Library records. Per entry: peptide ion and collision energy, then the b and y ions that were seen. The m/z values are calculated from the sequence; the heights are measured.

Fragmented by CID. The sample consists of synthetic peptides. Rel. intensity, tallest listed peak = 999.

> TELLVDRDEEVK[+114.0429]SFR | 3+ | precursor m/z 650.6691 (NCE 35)
231.098 190 b2
322.187 40 y2
326.182 60 y4++
344.182 190 b3
375.716 80 y5++
409.219 180 y3
440.238 10 y6++
457.266 70 b4
471.748 20 b8++
504.759 50 y7++
536.269 40 b9++
556.334 40 b5
562.273 10 y8++
600.791 70 b10++
640.323 100 y9++
671.361 20 b6
697.837 420 y10++
747.371 999 y11++
750.426 70 y5
771.394 80 b12++
803.913 889 y12++
814.910 20 b13++
827.462 20 b7
860.455 829 y13++
879.468 70 y6
888.444 10 b14++
924.976 40 y14++
942.489 70 b8
1071.532 30 b9
1200.574 50 b10
1299.643 30 b11

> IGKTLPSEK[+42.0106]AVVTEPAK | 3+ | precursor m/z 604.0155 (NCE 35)
299.208 50 b3
315.203 160 y3
322.684 20 y6++
372.219 50 y7++
400.255 120 b4
407.737 10 y8++
413.737 30 b8++
444.245 300 y4
492.790 150 y9++
498.790 250 b9++
513.340 749 b5
534.308 400 b10++
545.293 579 y5
557.311 50 y10++
583.843 589 b11++
600.827 10 y11++
610.392 30 b6
633.377 280 b12++
644.361 999 y6
649.354 410 y12++
683.901 300 b13++
697.424 50 b7
705.896 40 y13++
743.430 709 y7
748.422 150 b14++
756.419 20 y14++
796.948 20 b15++
814.467 519 y8
820.467 30 y15++
826.467 90 b8
832.467 150 b16++
848.978 60 y16++
984.572 60 y9
996.572 50 b9
1067.609 100 b10

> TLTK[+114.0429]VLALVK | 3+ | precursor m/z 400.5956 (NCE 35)
147.113 20 y1
215.139 190 b2
246.181 30 y2
272.197 120 y5++
279.666 40 b4++
316.187 20 b3
321.731 30 y6++
329.200 100 b5++
359.265 120 y3
385.742 150 b6++
421.261 30 b7++
430.302 400 y4
442.800 80 y7++
477.803 30 b8++
493.324 999 y8++
543.386 310 y5
549.866 10 y9++
558.325 20 b4
642.455 50 y6
657.393 50 b5
770.477 10 b6

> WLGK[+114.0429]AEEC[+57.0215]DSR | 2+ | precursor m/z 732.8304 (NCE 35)
262.151 320 y2
300.171 150 b2
357.192 50 b3
377.178 60 y3
537.209 240 y4
554.738 80 y8++
583.249 949 y9++
599.330 350 b4
602.259 20 b9++
639.791 140 y10++
645.775 20 b10++
666.251 360 y5
670.367 230 b5
795.294 420 y6
799.410 140 b6
866.331 999 y7
928.452 130 b7
1088.483 40 b8
1108.469 100 y8
1165.490 639 y9
1203.510 330 b9
1278.574 30 y10
1290.542 30 b10

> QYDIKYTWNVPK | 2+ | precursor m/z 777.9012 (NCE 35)
244.166 595 y2
292.129 71 b2
343.234 143 y3
407.156 238 b3
457.277 166 y4
518.285 214 y8++
520.240 214 b4
549.766 48 b8++
574.827 452 y9++
632.340 262 y10++
643.356 238 y5
648.335 95 b5
656.322 48 b10++
704.848 143 b11++
713.872 143 y11++
744.404 690 y6
811.398 71 b6
907.467 999 y7
912.446 71 b7
1035.562 571 y8
1098.526 71 b8
1148.646 476 y9
1212.568 71 b9
1263.673 238 y10
1311.637 571 b10
1408.690 71 b11
1426.737 48 y11

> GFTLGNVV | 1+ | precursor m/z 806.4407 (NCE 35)
388.219 17 y4
419.229 51 b4
476.250 34 b5
501.303 169 y5
590.293 119 b6
602.351 135 y6
689.362 999 b7
749.419 34 y7

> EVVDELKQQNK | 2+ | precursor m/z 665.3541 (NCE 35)
229.118 90 b2
261.156 70 y2
389.214 999 y3
407.221 30 b7++
443.214 110 b4
444.251 30 y7++
471.251 190 b8++
501.764 50 y8++
517.273 60 y4
535.280 250 b9++
551.299 150 y9++
572.256 50 b5
592.301 130 b10++
600.833 579 y10++
645.368 60 y5
685.340 40 b6
758.452 20 y6
813.435 30 b7
887.495 30 y7
941.494 310 b8
1002.521 40 y8
1069.552 80 b9
1183.595 619 b10
1200.658 30 y10

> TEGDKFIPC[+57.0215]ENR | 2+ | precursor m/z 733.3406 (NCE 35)
231.098 10 b2
289.162 40 y2
403.146 50 b4
531.241 60 b5
532.271 90 y8++
578.235 20 y4
589.785 20 y9++
618.296 210 y10++
675.288 999 y5
678.309 130 b6
682.817 10 y11++
788.372 280 y6
791.393 390 b7
888.446 10 b8
935.440 320 y7
1063.535 40 y8
1177.519 50 b10
1178.562 20 y9
1235.584 20 y10